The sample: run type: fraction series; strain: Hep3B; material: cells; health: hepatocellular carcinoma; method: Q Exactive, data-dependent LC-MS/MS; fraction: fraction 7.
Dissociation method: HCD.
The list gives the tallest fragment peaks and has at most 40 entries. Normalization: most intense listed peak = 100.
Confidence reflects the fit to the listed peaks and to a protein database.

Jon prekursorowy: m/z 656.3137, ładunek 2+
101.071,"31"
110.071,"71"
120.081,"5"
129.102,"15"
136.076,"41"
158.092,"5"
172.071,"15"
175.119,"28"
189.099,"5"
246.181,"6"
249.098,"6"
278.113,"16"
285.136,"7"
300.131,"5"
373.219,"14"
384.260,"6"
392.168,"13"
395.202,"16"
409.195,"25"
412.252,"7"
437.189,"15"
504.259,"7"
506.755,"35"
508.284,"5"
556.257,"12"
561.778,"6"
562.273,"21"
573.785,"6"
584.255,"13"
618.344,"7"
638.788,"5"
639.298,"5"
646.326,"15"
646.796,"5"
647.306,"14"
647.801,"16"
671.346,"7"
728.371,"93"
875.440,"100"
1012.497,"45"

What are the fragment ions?
y1 +R = 175.119 | y3 +YG = 395.202 | y4 +L = 508.284 | y5 +Y = 671.346 | y6 +G = 728.371 | y7 +F = 875.440 | y8 +H = 1012.497 | y8(2+) = 506.755 | b2 +GN = 172.071 | b3 +Q = 300.131 | b4 +H = 437.189 | b5 +F = 584.255 | y1-17 = 158.092 | y9-17(2+) = 562.273 | a4 = 409.195 | a5 = 556.257 | parent-18(2+) = 647.306 | parent-17(2+) = 647.801 | internal-HF = 285.136 | immonium Q = 101.071 | immonium H = 110.071 | immonium F = 120.081 | immonium Y = 136.076

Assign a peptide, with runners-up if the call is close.
1. GNQHFGYLYGR - 99%

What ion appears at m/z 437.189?
You are looking at b4 at m/z 437.189, which corresponds to the first 4 residues (GNQH), charge 1+.

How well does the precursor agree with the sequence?
The mass error is -2.1 ppm, as the calculated m/z is 656.3151.

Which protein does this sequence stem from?
Nuclear protein localization protein 4 homolog (NPLOC4, Q8TAT6), residues 245 to 255.

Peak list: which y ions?
y1, y3, y4, y5, y6, y7 and y8.